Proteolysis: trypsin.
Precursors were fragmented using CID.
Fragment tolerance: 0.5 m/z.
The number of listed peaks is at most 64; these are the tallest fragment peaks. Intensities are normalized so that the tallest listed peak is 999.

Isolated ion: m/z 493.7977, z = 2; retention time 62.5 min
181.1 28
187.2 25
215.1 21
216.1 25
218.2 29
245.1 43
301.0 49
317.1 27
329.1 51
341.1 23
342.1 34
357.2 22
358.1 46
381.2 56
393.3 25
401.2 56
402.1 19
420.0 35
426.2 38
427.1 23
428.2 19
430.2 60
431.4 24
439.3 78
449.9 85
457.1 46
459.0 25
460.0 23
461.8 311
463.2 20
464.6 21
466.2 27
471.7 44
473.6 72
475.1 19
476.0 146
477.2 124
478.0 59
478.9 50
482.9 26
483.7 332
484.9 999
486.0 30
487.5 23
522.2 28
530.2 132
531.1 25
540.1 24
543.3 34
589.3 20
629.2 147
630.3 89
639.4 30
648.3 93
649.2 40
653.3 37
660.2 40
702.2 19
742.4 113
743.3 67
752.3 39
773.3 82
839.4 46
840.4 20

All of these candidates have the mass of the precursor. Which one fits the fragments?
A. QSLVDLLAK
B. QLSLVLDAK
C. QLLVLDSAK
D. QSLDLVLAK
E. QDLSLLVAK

E. Compare the matched b and y ions: 7 for A, 4 for B, 5 for C, 6 for D and 9 for E.

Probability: 99%
Identified fragments: [(484.9, "parent-H2O^2"), (430.2, "y4"), (329.1, "a3"), (752.3, "b7-NH3"), (653.3, "b6-NH3"), (543.3, "y5"), (218.2, "y2"), (317.1, "y3"), (540.1, "b5-NH3"), (431.4, "y4 M+1"), (357.2, "b3")]